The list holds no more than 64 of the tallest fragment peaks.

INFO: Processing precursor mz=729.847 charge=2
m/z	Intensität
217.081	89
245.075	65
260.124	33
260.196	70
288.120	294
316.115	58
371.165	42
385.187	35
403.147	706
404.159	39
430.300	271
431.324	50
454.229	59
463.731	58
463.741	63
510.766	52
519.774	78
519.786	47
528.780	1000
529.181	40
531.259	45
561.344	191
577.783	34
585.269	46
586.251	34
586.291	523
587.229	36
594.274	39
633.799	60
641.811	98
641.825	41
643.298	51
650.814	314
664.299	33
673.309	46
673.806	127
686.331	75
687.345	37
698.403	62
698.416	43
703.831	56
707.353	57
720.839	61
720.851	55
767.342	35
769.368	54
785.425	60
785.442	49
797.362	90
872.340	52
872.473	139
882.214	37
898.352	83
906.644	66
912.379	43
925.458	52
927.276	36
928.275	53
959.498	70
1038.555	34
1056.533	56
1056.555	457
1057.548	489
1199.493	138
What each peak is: 260.196 = y2, 430.300 = y4, 561.344 = y5, 698.403 = y6, 785.442 = y7, 872.473 = y8, 959.498 = y9, 1056.555 = y10, 528.780 = y10²⁺, 586.291 = y11²⁺, 650.814 = y12²⁺, 686.331 = y13²⁺, 288.120 = b3, 403.147 = b4, 587.229 = b6, 898.352 = b9, 1199.493 = b12, 664.299 = b13²⁺, 1038.555 = y10-H2O, 519.774 = y10-H2O²⁺, 577.783 = y11-NH3²⁺, 641.811 = y12-H2O²⁺, 260.124 = a3, 720.839 = precursor-H2O²⁺, 217.081 = internal-ED-CO, 245.075 = internal-ED, 316.115 = internal-AED
Best candidate: SAEDPSSSHMGIKI (99%)
Formula: C60H99N17O23S | Protein: Seminal vesicle secretory protein 5 (Svs5, P30933) | Location: 29-42 | Observed mass: 1457.679 Da | Residues the ladder does not order: G11-I12

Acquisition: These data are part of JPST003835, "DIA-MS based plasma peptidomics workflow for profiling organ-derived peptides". Species: Mus musculus. Digestion: none; peptides measured without protease treatment. Spectra from timsTOF HT.